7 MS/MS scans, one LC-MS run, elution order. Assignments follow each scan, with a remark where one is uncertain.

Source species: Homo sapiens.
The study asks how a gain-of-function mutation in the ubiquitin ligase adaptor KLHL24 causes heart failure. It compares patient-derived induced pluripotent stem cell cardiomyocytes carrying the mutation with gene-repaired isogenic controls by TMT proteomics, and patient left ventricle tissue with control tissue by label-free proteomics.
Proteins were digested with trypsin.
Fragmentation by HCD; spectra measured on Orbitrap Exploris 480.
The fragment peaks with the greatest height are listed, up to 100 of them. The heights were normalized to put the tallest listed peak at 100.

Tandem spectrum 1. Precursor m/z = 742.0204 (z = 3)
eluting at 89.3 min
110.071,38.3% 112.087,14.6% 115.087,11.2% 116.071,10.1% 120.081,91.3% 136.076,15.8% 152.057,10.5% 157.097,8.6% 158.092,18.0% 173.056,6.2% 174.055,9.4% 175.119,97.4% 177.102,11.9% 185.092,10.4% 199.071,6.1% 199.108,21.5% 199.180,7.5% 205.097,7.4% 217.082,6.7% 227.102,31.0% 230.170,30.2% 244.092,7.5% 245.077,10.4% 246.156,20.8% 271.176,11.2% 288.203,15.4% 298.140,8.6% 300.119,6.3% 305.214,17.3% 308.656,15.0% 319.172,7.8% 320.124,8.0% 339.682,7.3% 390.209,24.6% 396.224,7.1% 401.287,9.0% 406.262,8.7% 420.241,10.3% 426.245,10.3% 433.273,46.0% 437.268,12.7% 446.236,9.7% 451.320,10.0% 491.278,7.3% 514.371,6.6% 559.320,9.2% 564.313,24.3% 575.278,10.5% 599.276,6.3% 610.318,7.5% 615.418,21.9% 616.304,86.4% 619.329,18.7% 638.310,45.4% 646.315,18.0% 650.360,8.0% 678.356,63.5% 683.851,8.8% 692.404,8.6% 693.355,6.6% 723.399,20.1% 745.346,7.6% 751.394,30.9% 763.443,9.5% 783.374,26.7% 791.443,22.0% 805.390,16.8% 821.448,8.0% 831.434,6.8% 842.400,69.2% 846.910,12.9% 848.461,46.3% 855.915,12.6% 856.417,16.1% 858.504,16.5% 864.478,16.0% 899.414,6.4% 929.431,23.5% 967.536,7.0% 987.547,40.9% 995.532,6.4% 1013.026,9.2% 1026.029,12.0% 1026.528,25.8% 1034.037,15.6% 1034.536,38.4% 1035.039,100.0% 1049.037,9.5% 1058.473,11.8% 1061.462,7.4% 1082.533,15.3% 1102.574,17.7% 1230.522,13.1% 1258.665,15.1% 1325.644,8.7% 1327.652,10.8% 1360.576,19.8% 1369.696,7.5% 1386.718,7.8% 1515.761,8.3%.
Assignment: [+304.2071]-DW[+31.9898]ILPSDYDHAEAEAR [90%]
Matched intensity: 24% | Organism: Homo sapiens | Precursor neutral mass: 2223.039 Da | Residues whose order the peaks leave open: P5-D7, Y8-D9, A13-E14
Peaks accounted for: 110.071 H immonium, 112.087 R-NH3 immonium, 136.076 Y immonium, 158.092 y1-NH3, 175.119 y1, 246.156 y2, 300.119 internal PSD, 305.214 intact tag, 420.241 b1, 446.236 y4, 575.278 y5, 610.318 a2, 638.310 b2, 646.315 y6, 723.399 a3, 751.394 b3, 783.374 y7, 864.478 b4, 1061.462 y9, 1360.576 y12

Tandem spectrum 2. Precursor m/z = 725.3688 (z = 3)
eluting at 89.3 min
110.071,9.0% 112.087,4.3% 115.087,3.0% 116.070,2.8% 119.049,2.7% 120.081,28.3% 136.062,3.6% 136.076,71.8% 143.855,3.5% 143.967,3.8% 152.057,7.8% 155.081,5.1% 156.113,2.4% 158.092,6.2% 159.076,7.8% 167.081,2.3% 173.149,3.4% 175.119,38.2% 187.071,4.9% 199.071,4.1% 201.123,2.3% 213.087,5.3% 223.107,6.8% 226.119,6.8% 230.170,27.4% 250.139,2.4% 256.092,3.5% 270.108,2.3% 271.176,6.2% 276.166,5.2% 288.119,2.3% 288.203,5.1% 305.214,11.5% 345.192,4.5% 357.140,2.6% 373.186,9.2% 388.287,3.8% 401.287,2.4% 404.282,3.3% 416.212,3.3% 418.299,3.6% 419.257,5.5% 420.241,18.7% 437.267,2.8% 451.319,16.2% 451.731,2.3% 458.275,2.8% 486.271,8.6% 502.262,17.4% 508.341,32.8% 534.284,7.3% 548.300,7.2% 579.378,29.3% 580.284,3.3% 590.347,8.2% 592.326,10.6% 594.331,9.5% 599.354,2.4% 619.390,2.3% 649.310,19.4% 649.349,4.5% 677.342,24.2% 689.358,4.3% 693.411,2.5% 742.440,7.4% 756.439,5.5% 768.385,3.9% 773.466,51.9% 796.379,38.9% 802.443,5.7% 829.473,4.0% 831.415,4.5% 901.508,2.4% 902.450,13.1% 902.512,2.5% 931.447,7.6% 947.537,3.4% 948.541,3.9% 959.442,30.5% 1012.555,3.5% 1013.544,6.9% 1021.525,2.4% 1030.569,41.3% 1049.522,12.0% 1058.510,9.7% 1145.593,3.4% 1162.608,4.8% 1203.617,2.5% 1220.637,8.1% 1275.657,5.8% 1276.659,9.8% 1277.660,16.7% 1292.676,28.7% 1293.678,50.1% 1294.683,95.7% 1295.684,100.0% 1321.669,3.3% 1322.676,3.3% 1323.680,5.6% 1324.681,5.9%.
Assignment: [+304.2071]-N[+0.9840]NDFYVTGESYAGK[+304.2071] [75%] / [+304.2071]-NN[+0.9840]DFYVTGESYAGK[+304.2071] [25%]
The fragments leave the site open.
Organism: Homo sapiens | Precursor neutral mass: 2173.085 Da
Peaks accounted for for the first candidate: 120.081 F immonium, 136.076 Y immonium, 270.108 internal TGE-H2O, 288.119 internal TGE, 305.214 intact tag, 420.241 b1, 451.319 y1, 508.341 y2, 534.284 b2, 579.378 y3, 649.310 b3, 742.440 y4, 768.385 a4, 796.379 b4, 829.473 y5, 931.447 a5, 959.442 b5, 1058.510 b6

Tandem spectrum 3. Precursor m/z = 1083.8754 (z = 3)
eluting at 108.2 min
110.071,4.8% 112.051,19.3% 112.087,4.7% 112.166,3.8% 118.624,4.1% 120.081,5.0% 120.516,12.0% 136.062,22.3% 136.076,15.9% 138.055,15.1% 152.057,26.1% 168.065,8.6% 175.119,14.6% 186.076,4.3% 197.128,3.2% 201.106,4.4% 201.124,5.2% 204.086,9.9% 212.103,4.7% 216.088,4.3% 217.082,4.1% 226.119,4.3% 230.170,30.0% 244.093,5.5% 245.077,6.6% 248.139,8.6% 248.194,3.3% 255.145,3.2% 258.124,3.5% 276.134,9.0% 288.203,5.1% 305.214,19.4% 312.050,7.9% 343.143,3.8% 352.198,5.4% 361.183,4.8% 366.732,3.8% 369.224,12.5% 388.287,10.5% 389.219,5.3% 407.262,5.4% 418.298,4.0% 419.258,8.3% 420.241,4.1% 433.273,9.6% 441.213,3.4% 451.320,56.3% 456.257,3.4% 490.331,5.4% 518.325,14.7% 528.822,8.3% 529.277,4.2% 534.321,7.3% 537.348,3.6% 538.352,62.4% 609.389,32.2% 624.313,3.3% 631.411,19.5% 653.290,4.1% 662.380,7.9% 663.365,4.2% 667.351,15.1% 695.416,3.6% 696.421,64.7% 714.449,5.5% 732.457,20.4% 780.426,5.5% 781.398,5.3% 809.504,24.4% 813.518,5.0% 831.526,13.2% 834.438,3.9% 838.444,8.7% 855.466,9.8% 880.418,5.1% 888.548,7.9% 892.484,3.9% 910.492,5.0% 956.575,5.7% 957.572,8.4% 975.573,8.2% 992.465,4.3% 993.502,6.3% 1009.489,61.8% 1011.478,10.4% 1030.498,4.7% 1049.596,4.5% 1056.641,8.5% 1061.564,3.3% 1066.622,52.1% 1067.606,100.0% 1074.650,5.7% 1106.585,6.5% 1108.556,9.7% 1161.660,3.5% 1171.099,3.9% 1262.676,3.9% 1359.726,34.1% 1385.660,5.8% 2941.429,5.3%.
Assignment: [+304.2071]-NVLTVGSVSSEELDENYVPMNPNSPPR isolated at M+1 [99%]
Matched intensity: 27% | Organism: Homo sapiens | Precursor neutral mass: 3248.604 Da (M+1 peak) | Residues whose order the peaks leave open: S9-E15, N16-Y17, P19-M20, P22-N23
Peaks accounted for: 112.087 R-NH3 immonium, 136.076 Y immonium, 175.119 y1, 255.145 y2-NH3, 305.214 intact tag, 343.143 internal PMN, 352.198 y3-NH3, 369.224 y3, 419.258 b1, 456.257 y4, 490.331 a2, 518.325 b2, 631.411 b3, 667.351 y6, 714.449 b4-H2O, 732.457 b4, 781.398 y7, 813.518 b5-H2O, 831.526 b5, 888.548 b6, 957.572 b7-H2O, 975.573 b7, 992.465 y9-NH3, 1009.489 y9, 1056.641 b8-H2O, 1074.650 b8, 1108.556 y10, 1385.660 y12

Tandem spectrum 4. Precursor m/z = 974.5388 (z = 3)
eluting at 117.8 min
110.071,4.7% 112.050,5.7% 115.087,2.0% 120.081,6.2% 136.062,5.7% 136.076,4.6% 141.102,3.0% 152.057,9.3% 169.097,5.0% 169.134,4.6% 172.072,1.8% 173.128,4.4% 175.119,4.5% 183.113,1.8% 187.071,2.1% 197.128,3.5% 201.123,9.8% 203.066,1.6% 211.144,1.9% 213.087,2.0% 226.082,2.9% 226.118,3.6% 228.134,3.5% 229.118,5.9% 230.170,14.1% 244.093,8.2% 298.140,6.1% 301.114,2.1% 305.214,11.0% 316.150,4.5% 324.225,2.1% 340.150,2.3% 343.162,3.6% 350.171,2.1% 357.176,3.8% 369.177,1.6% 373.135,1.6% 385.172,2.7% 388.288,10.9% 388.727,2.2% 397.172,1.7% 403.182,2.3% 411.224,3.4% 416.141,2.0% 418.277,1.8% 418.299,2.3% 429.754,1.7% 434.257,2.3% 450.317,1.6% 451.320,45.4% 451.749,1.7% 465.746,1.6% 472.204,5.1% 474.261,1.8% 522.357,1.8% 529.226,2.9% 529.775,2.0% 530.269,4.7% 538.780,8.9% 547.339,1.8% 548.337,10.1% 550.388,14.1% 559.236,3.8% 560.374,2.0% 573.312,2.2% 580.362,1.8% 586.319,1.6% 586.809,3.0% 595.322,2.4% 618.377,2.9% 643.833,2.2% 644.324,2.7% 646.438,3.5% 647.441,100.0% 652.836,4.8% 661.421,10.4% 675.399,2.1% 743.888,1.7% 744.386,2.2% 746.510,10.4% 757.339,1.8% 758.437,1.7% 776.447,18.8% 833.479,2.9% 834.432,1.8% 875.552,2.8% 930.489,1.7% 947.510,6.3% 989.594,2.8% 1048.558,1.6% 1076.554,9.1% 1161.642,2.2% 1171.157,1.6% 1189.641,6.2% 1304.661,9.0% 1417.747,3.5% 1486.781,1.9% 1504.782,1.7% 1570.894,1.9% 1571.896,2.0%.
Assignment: DK[+304.2071]LDGNELDLSLSDLNEVPVK[+304.2071] [99%]
Matched intensity: 72% | Organism: Homo sapiens | Precursor neutral mass: 2920.595 Da | Residues whose order the peaks leave open: D1-K2, G5-N6, L12-L15
Peaks accounted for: 169.134 internal VP-CO, 172.072 internal GN, 173.128 internal LS-CO, 183.113 internal LS-H2O, 197.128 internal VP, 201.123 internal LS, 203.066 internal SD, 226.082 internal NE-H2O, 228.134 internal LN, 229.118 internal LD, 244.093 internal NE, 298.140 internal DLS-H2O, 301.114 internal GNE, 305.214 intact tag, 316.150 internal DLS, 324.225 y3²⁺, 343.162 internal DLN, 357.176 internal NEL, 388.727 b4²⁺, 403.182 internal SLSD, 416.141 internal DGNE, 451.320 y1, 465.746 b6-NH3²⁺, 472.204 internal NELD, 474.261 b6²⁺, 529.775 b7-H2O²⁺, 530.269 b7-NH3²⁺, 538.780 b7²⁺, 548.337 b2, 550.388 y2, 586.319 b8-H2O²⁺, 586.809 b8-NH3²⁺, 595.322 b8²⁺, 643.833 b9-H2O²⁺, 644.324 b9-NH3²⁺, 647.441 y3, 652.836 b9²⁺, 661.421 b3, 743.888 b11-H2O²⁺, 744.386 b11-NH3²⁺, 746.510 y4, 758.437 b4-H2O, 776.447 b4, 875.552 y5, 930.489 b6-NH3, 947.510 b6, 989.594 y6, 1048.558 a7, 1076.554 b7, 1161.642 a8, 1189.641 b8, 1304.661 b9, 1417.747 b10, 1486.781 b11-H2O, 1504.782 b11

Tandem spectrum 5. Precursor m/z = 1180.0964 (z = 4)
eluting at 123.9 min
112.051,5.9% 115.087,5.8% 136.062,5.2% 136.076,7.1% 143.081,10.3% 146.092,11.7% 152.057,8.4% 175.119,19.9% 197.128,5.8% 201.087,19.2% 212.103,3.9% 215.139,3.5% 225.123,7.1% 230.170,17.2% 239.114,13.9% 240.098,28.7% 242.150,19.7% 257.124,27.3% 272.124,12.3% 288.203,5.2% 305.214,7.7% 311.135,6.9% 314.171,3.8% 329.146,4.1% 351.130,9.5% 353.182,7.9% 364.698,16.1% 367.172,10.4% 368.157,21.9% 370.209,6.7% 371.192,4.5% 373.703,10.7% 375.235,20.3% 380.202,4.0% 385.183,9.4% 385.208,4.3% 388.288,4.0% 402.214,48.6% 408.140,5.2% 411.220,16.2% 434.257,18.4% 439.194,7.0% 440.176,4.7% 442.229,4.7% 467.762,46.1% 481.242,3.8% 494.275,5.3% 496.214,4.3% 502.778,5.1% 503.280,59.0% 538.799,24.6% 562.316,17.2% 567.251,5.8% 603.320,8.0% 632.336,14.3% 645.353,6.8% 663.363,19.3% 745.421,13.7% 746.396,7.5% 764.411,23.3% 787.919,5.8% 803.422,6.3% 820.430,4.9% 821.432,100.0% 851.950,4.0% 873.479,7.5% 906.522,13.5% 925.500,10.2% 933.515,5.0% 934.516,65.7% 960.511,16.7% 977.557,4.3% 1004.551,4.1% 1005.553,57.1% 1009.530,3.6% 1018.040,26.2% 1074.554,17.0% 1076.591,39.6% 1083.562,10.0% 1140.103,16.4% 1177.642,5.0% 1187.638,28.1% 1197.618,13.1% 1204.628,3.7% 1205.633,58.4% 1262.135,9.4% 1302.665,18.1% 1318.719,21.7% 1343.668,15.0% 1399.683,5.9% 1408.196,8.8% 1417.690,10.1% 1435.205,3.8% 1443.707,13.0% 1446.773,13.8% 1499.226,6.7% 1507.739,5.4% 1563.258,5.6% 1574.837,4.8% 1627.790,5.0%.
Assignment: [+304.2071]-EQTTGLAAELQQQQAEYEDLMGQK[+304.2071]DDLNSQLQESLR isolated at M+1 [99%]
Matched intensity: 69% | Organism: Homo sapiens | Precursor neutral mass: 4716.356 Da (M+1 peak) | Residues whose order the peaks leave open: G22-Q23, Q32-E33
Peaks accounted for: 115.087 internal AA-CO, 136.076 Y immonium, 143.081 internal AA, 175.119 y1, 201.087 internal AE, 242.150 internal LQ, 257.124 internal QQ, 272.124 internal AAE, 288.203 y2, 305.214 intact tag, 311.135 internal QAE-H2O, 314.171 internal AEL, 329.146 internal QAE, 353.182 internal ELQ-H2O, 364.698 y6-NH3²⁺, 370.209 internal LQQ, 371.192 internal ELQ, 375.235 y3, 385.183 internal QQQ, 385.208 internal LAAE, 408.140 internal YED, 434.257 b1, 442.229 internal AELQ, 562.316 b2, 632.336 y5, 645.353 b3-H2O, 663.363 b3, 745.421 y6, 746.396 b4-H2O, 764.411 b4, 803.422 b5-H2O, 821.432 b5, 873.479 y7, 906.522 a6, 925.500 y13²⁺, 934.516 b6, 960.511 y8, 977.557 a7, 1005.553 b7, 1009.530 y15-NH3²⁺, 1018.040 y15²⁺, 1074.554 y9, 1076.591 b8, 1083.562 y16²⁺, 1140.103 y17²⁺, 1177.642 a9, 1187.638 y10, 1197.618 y18²⁺, 1205.633 b9, 1262.135 y19²⁺, 1302.665 y11, 1318.719 b10, 1343.668 y20²⁺, 1399.683 y12-H2O, 1408.196 y21²⁺, 1417.690 y12, 1435.205 y22-NH3²⁺, 1443.707 y22²⁺, 1446.773 b11, 1499.226 y23-NH3²⁺, 1507.739 y23²⁺, 1563.258 y24-NH3²⁺, 1574.837 b12

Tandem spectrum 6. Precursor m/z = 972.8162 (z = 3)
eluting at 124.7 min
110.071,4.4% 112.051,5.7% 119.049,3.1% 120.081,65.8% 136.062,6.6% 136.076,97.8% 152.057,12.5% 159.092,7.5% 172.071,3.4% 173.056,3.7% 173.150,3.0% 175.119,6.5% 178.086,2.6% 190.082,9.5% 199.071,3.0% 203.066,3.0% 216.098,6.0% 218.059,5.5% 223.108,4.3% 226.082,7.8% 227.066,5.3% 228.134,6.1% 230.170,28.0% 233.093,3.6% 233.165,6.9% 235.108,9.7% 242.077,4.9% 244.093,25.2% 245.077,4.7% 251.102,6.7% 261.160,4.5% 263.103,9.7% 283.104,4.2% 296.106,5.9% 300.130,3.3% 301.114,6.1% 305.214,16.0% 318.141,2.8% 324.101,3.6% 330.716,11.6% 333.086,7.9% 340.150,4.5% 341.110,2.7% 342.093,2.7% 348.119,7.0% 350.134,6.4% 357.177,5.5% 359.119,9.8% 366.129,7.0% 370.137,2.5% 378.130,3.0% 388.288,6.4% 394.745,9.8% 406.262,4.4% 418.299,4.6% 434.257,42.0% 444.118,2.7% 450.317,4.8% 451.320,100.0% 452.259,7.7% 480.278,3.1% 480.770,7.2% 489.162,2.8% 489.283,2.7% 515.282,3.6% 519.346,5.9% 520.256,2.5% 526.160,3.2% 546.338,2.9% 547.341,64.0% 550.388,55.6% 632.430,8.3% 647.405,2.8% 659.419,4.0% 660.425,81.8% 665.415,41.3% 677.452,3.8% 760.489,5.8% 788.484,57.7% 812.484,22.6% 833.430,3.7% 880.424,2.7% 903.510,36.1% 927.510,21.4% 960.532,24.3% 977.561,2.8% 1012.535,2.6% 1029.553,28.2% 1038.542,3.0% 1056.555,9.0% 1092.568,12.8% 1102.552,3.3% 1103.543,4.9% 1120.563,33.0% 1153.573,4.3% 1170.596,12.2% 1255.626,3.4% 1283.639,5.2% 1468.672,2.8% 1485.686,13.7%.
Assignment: [+304.2071]-ELLQDGC[+57.0215]YSDFLNEDFDVK[+304.2071] isolated at M+1 [99%]
Matched intensity: 80% | Organism: Homo sapiens | Precursor neutral mass: 2915.427 Da (M+1 peak) | Residues whose order the peaks leave open: Y8-D10, F11-L12
Peaks accounted for: 120.081 F immonium, 136.076 Y immonium, 173.056 internal DG, 203.066 internal SD, 216.098 internal QD-CO, 218.059 internal GC[+57.0215], 223.108 internal YS-CO, 227.066 internal ED-H2O, 228.134 internal LN, 233.093 internal YS-H2O, 233.165 internal FL-CO, 235.108 internal DF-CO, 244.093 internal QD, 245.077 internal ED, 251.102 internal YS, 261.160 internal FL, 263.103 internal DF, 296.106 internal C[+57.0215]Y-CO, 301.114 internal QDG, 305.214 intact tag, 324.101 internal C[+57.0215]Y, 333.086 internal DGC[+57.0215], 341.110 internal NED-H2O, 348.119 internal YSD-H2O, 350.134 internal SDF, 357.177 internal LQD, 359.119 internal NED, 366.129 internal YSD, 378.130 internal DFD, 406.262 a1, 434.257 b1, 451.320 y1, 519.346 a2, 526.160 internal C[+57.0215]YSD, 547.341 b2, 550.388 y2, 632.430 a3, 647.405 y3-H2O, 660.425 b3, 665.415 y3, 760.489 a4, 788.484 b4, 812.484 y4, 903.510 b5, 927.510 y5, 960.532 b6, 1038.542 y6-H2O, 1056.555 y6, 1092.568 a7, 1102.552 b7-H2O, 1103.543 b7-NH3, 1120.563 b7, 1153.573 y7-NH3, 1170.596 y7, 1485.686 b10

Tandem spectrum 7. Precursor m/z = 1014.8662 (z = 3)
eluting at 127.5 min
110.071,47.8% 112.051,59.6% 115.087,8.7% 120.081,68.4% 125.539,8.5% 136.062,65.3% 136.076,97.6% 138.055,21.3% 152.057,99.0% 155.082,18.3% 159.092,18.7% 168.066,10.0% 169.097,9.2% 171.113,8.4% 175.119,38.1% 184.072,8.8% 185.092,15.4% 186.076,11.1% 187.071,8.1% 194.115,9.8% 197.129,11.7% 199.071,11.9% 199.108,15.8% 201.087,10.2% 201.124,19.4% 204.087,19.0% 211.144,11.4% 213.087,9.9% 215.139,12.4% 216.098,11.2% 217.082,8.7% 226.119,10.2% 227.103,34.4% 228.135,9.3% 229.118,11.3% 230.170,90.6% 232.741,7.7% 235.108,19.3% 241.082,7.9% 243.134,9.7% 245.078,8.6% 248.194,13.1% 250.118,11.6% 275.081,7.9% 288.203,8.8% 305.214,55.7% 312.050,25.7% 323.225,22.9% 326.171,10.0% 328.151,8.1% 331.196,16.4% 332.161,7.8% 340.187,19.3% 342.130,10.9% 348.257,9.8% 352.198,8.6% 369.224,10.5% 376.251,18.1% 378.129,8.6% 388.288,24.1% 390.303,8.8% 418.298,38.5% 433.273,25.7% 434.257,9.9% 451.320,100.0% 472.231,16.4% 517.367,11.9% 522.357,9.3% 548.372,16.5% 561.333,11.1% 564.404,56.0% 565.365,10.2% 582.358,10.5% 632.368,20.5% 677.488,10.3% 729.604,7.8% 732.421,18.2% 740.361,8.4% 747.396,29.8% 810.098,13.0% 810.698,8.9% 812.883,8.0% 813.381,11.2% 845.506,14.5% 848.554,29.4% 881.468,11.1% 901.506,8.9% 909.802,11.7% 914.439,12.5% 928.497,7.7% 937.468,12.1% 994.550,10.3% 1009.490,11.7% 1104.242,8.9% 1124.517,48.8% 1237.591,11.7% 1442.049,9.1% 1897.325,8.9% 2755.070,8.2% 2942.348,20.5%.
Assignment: [+304.2071]-QQADFDDLC[+57.0215]NLPELTEGNLLK[+304.2071] isolated at M+1 [99%]
Matched intensity: 26% | Organism: Homo sapiens | Precursor neutral mass: 3041.577 Da (M+1 peak) | Residues whose order the peaks leave open: F5-D6, C9-E16, G17-N18
Peaks accounted for: 120.081 F immonium, 305.214 intact tag, 340.187 internal LPE, 378.129 internal DFD, 433.273 b1, 451.320 y1, 561.333 b2, 564.404 y2, 632.368 b3, 677.488 y3, 747.396 b4, 848.554 y5, 1009.490 b6, 1124.517 b7, 1237.591 b8